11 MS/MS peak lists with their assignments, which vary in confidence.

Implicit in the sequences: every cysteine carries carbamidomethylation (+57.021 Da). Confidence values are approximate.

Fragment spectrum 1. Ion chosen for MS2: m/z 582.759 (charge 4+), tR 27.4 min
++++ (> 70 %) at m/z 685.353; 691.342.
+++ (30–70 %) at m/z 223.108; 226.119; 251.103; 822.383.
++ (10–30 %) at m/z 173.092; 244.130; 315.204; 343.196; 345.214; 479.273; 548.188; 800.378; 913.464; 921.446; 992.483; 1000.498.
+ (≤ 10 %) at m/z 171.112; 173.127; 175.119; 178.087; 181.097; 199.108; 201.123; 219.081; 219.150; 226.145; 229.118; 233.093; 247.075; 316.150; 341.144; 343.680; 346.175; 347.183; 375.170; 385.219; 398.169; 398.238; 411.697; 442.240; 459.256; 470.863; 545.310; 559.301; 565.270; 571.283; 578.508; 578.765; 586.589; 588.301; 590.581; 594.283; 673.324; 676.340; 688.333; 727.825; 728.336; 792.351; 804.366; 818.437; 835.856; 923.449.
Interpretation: RLDGESSELQEQMVEQQQR with a calcium ion in place of two protons (+37.947 Da); the site is not settled (0.40); alternatively another sequence or form (0.60)
Ion assignments: 571.28 b5, 175.12 y1, 442.24 b4, 559.30 y4, 688.33 y5, 385.22 b3, 792.35 y12++, 578.51 p-NH3++++, 835.86 y13++, 727.83 y11++

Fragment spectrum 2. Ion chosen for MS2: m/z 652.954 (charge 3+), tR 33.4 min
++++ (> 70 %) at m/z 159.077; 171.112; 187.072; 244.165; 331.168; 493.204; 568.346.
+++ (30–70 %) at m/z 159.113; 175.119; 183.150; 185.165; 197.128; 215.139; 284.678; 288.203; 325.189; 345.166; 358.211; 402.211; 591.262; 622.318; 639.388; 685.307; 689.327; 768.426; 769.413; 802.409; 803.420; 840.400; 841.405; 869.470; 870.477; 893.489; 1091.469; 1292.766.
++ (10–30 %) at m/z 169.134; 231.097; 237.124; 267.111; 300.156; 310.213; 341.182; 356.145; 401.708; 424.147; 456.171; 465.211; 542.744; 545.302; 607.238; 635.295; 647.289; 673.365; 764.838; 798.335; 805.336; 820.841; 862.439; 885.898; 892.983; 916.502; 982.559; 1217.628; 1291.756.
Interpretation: GELEDTLDSTNAQQELR and a calcium ion in place of two protons (+37.947 Da), position not fixed by the fragments (0.40); alternatively another sequence or form (0.60)
Ion assignments: 159.08 a2, 187.07 b2, 175.12 y1, 288.20 y2, 300.16 b3, 545.30 y4, 885.90 y15++, 764.84 y13++, 820.84 y14-NH3++, 673.37 y5

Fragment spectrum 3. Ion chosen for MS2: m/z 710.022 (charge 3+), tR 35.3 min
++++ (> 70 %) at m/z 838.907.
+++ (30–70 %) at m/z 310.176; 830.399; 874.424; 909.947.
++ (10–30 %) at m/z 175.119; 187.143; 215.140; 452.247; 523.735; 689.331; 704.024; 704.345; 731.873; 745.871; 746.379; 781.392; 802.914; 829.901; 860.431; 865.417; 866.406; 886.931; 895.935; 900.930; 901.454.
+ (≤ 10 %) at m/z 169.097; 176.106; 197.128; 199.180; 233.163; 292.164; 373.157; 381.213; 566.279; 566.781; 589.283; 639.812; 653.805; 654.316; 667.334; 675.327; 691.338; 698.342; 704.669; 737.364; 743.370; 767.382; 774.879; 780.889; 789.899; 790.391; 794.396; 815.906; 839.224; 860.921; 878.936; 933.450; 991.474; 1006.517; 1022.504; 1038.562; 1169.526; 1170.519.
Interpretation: ELYERPPHLFAIADAAYK with an aluminium ion in place of three protons (+23.958 Da); the site is not settled (0.90)
Species: Homo sapiens
Ion assignments: 838.91 b14++, 874.42 b15++, 310.18 y2, 830.40 b14-NH3++, 909.95 b16++, 829.90 b14-H2O++, 865.42 b15-H2O++, 689.33 b11++, 452.25 y4, 900.93 b16-H2O++, 781.39 b13++, 746.38 b12++ 13C, 745.87 b12++, 704.35 p-NH3+++, 523.74 b8++, 737.36 b12-NH3++, 381.21 y3, 991.47 b17++, 292.16 y2-H2O

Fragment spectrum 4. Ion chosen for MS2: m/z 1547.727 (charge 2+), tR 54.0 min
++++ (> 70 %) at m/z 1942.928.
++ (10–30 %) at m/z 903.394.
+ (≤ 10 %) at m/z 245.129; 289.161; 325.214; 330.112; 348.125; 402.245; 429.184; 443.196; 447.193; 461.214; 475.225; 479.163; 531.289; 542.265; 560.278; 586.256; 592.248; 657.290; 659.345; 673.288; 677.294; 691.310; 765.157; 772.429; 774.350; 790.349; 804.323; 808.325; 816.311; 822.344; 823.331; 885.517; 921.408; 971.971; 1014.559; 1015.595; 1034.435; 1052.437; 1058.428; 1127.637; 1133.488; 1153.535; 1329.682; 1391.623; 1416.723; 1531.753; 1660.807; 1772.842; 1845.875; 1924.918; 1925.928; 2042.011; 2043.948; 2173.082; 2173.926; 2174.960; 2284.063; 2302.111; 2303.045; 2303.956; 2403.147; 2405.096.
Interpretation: VMSEMLTEMVPGQEDSSDLELLQELNR via the M+1 peak (0.95)
Backbone bonds with an ion: 19 of 26 | Species: Homo sapiens
Ion assignments: 1942.93 y17, 903.39 b8-H2O, 2042.01 y18, 2173.08 y19, 1127.64 y9, 921.41 b8, 1416.72 y12, 1925.93 y17-NH3, 1845.88 y16, 691.31 b6, 885.52 y7, 1924.92 y17-H2O, 659.35 y5, 1034.44 b9-H2O, 772.43 y6, 1660.81 y14, 2403.15 y21, 348.13 internal MSE, 1531.75 y13, 1052.44 b9, 774.35 b7-H2O, 2302.11 y20, 971.97 y17++, 402.25 y3, 531.29 y4, 1014.56 y8, 475.23 internal EMLT, 1329.68 y11, 479.16 internal MSEM, 429.18 b4-H2O, 1133.49 b10-H2O, 289.16 y2, 330.11 internal MSE-H2O, 447.19 b4, 2284.06 y20-H2O, 245.13 internal ML

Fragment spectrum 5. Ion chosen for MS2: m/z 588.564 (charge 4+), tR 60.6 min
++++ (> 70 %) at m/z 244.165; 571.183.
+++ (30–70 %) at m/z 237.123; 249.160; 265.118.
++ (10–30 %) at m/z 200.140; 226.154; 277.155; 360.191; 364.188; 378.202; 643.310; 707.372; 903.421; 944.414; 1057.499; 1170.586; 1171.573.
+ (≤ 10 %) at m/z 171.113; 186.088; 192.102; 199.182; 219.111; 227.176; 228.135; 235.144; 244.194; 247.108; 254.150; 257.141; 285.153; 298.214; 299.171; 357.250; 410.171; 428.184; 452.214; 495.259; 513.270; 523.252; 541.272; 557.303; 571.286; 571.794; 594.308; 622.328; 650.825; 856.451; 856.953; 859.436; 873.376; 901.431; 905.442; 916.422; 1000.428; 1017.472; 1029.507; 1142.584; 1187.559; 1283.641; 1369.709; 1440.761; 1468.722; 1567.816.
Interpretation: IYTYVANILIAVNPYFDIPK, carrying an aluminium ion in place of three protons (+23.958 Da) at an undetermined site (0.90)
Species: Homo sapiens
Ion assignments: 244.17 y2, 249.16 a2, 903.42 y7, 360.19 b3-H2O, 277.16 b2, 226.15 y2-H2O, 378.20 b3, 643.31 y5, 707.37 y12++, 364.19 internal TYV, 410.17 internal YTY-H2O, 299.17 internal ANI, 1000.43 y8-NH3, 650.83 y11++, 523.25 b4-H2O, 1283.64 y11-NH3, 357.25 y3, 856.95 y15++ 13C, 1017.47 y8, 1187.56 y10, 452.21 y7++, 513.27 a4, 298.21 internal LIA, 428.18 internal YTY, 541.27 b4, 856.45 y15++, 622.33 b5-H2O

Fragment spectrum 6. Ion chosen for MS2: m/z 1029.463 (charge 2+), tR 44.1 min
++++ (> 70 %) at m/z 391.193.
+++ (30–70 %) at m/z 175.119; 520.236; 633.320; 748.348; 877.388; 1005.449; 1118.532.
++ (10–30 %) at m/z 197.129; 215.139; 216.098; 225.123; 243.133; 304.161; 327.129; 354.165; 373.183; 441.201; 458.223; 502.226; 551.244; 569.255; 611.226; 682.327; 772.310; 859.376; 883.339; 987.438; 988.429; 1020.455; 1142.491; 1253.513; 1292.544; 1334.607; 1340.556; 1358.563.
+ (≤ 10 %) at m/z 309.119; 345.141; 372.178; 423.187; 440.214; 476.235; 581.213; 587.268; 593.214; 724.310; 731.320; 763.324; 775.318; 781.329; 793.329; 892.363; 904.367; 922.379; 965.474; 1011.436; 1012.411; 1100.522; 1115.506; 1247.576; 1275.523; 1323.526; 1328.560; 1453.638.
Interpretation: ELESQISELQEDLESER with an aluminium ion in place of three protons (+23.958 Da) (unlocalised) (0.90)
Species: Homo sapiens
Ion assignments: 391.19 y3, 520.24 y4, 175.12 y1, 633.32 y5, 748.35 y6, 1005.45 y8, 877.39 y7, 1118.53 y9, 215.14 a2, 304.16 y2, 216.10 internal SQ, 225.12 b2-H2O, 988.43 y8-NH3, 502.23 y4-H2O, 243.13 b2, 987.44 y8-H2O, 1020.46 p-H2O++, 458.22 internal QISE, 373.18 y3-H2O, 1334.61 y11, 611.23 b5, 859.38 y7-H2O, 593.21 b5-H2O, 793.33 b7-H2O, 922.38 b8-H2O, 724.31 b6, 731.32 y6-NH3, 1100.52 y9-H2O, 1247.58 y10

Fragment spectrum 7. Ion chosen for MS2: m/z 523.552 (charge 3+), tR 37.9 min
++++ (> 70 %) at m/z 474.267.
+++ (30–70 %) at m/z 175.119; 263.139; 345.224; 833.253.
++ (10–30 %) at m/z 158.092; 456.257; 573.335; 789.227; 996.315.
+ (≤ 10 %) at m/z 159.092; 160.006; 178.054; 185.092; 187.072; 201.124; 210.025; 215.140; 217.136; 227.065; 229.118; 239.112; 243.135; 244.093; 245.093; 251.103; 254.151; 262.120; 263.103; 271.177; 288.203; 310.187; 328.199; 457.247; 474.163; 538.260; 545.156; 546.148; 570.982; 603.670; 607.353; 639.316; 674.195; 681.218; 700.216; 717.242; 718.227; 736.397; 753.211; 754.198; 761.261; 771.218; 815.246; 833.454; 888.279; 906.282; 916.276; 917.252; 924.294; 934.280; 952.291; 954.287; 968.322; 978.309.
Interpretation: DQGTYEDYVEGLR + an aluminium ion in place of three protons (+23.958 Da) (site open) (0.90)
Species: Homo sapiens
Ion assignments: 474.27 y4, 345.22 y3, 833.25 b7, 263.14 internal YV, 175.12 y1, 573.34 y5, 456.26 y4-H2O, 996.32 b8, 158.09 y1-NH3, 718.23 b6, 968.32 a8, 328.20 y3-NH3, 271.18 y2-NH3, 201.12 internal VE-CO, 288.20 y2, 815.25 b7-H2O, 244.09 b2, 736.40 y6, 187.07 internal EG, 978.31 b8-H2O, 227.07 b2-NH3, 700.22 b6-H2O, 229.12 internal VE

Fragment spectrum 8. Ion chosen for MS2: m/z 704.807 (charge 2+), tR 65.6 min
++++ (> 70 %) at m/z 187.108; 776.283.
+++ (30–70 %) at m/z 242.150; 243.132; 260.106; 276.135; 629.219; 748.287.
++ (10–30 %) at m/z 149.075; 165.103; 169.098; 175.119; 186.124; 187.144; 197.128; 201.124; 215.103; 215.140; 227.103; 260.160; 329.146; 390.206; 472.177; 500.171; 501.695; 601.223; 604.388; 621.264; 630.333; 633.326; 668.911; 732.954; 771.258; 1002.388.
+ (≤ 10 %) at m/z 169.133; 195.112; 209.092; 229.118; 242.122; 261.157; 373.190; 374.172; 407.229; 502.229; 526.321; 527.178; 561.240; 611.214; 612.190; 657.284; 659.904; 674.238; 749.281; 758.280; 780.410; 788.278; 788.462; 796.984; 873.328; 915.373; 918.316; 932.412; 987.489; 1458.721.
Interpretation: DVNFEFPEFQL and an aluminium ion in place of three protons (+23.958 Da), position not fixed by the fragments (0.90)
Species: Homo sapiens
Ion assignments: 187.11 a2, 776.28 b6, 242.15 y2-H2O, 748.29 a6, 629.22 b5, 243.13 y2-NH3, 601.22 a5, 1002.39 b8, 215.10 b2, 329.15 b3, 260.16 y2, 633.33 y5, 390.21 y3-NH3, 758.28 b6-H2O, 612.19 b5-NH3, 374.17 internal FPE, 502.23 internal PEFQ, 407.23 y3

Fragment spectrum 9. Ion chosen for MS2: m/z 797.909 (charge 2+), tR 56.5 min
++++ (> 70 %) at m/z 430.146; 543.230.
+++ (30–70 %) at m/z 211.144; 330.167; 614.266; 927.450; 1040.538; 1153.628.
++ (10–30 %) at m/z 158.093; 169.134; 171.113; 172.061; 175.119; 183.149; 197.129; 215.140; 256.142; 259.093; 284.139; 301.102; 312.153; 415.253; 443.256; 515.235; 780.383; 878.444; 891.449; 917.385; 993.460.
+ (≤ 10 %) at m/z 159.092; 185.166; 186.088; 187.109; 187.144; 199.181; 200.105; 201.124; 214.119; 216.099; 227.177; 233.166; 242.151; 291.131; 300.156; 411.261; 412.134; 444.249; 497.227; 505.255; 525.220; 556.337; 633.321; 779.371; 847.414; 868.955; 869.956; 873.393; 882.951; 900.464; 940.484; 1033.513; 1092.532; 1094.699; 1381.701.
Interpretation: VAEFFQGVDVIVNAS (0.85); alternatively another sequence or form (0.15)
Backbone bonds with an ion: 7 of 14 | Species: Homo sapiens | Termini: one end was not made by the enzyme
Ion assignments: 878.44 b8, 171.11 b2, 993.46 b9, 300.16 b3, 1092.53 b10, 291.13 y3, 779.37 b7

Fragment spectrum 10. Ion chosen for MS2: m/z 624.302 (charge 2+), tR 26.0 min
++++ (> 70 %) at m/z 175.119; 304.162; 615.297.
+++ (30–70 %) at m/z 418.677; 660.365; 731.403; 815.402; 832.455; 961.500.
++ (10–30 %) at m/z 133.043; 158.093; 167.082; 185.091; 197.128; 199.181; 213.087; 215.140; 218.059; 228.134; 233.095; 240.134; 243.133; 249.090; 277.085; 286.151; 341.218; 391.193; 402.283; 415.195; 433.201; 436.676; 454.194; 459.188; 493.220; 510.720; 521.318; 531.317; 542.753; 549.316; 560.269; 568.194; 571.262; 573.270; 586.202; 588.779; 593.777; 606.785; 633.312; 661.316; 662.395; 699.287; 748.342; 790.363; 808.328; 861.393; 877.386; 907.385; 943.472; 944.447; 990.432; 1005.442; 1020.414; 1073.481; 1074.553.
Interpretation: AGVLAHLEEER and an aluminium ion in place of three protons (+23.958 Da), position not fixed by the fragments (0.90)
Ion assignments: 175.12 y1, 615.30 p-H2O++, 304.16 y2, 418.68 y6++, 815.40 b8, 944.45 b9, 549.32 b6, 907.39 y7, 228.13 b3, 286.15 y2-H2O, 454.19 y7++, 699.29 y5, 586.20 y4, 560.27 y9++, 662.40 b7, 433.20 y3, 1073.48 b10, 521.32 a6, 158.09 y1-NH3, 415.20 y3-H2O, 588.78 y10++, 341.22 b4, 568.19 y4-H2O

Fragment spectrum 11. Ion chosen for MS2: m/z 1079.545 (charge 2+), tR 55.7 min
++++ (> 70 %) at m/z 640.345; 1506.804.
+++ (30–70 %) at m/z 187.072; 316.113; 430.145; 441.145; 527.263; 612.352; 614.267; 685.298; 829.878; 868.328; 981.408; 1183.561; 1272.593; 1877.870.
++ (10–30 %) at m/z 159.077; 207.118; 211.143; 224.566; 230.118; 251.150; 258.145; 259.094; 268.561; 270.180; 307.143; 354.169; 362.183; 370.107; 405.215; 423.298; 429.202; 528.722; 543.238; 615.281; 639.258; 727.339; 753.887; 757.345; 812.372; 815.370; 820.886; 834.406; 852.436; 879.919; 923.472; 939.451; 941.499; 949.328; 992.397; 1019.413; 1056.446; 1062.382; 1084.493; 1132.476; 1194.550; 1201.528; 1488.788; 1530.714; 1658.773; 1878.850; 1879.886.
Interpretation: HLEFLPDSFDAGSNQVLGVL (0.90)
Backbone bonds with an ion: 8 of 19 | Species: Homo sapiens | Termini: one end was not made by the enzyme
Ion assignments: 640.35 b5, 829.88 b15++, 527.26 b4, 1272.59 b11, 1183.56 b10-H2O, 612.35 a5, 251.15 b2, 362.18 b3-H2O, 1658.77 b15, 270.18 y3-H2O, 757.35 b14-NH3++, 820.89 b15-H2O++, 1530.71 b14, 852.44 b7, 834.41 b7-H2O, 939.45 b8

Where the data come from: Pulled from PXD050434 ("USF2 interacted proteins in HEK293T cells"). Sample from Homo sapiens. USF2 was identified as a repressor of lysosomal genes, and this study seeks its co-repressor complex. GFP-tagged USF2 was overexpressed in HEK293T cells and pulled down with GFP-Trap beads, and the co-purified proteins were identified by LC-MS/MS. The sample: strain: HEK293T; material: cells; genotype: overexpression of GFP-USF2; treatment: GFP-Trap pull-down (bait GFP-USF2); extract: GFP-Trap eluate. The sample was digested using trypsin. The fragmentation method was HCD, and the measurements were made on Orbitrap Exploris 240.